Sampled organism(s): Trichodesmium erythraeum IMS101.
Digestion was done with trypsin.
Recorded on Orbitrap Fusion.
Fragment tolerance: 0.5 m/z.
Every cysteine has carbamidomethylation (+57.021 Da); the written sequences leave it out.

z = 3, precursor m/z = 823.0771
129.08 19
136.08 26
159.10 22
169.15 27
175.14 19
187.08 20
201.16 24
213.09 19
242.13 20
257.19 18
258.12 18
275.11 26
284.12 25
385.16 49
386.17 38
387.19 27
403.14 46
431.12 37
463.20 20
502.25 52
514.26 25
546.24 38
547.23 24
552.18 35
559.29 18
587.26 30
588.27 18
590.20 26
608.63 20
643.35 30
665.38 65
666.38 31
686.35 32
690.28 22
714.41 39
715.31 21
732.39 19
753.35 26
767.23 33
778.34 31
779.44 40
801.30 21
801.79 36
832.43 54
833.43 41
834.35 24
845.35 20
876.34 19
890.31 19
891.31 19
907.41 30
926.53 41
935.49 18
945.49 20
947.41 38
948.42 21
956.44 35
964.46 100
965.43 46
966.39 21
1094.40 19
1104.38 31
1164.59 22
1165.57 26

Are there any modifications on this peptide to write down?
Yes, the peptide carries oxidation on M9.

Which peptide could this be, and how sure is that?
LGVDEWQQM(+15.99)LSSLGELYVQGAK
Posterior probability: 99%

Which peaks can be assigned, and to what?
ion	m/z
y1-H2O	129.08
imm(Y)	136.08
imm(W)	159.10
y2-NH3	201.16
a3	242.13
y3-H2O	257.19
y3	275.11
b4	385.16
y4	403.14
y5	502.25
b5	514.26
b11-H2O^2	643.35
y6	665.38
y6 iso1	666.38
y7	778.34
b15^2	845.35
y8	907.41
b8	956.44
y9	964.46
y9 iso1	965.43
y11	1164.59

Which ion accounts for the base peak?
At m/z 964.46: y9, corresponding to the last 9 residues (GELYVQGAK), charge 1+.

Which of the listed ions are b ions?
b4, b5, b8 and b15.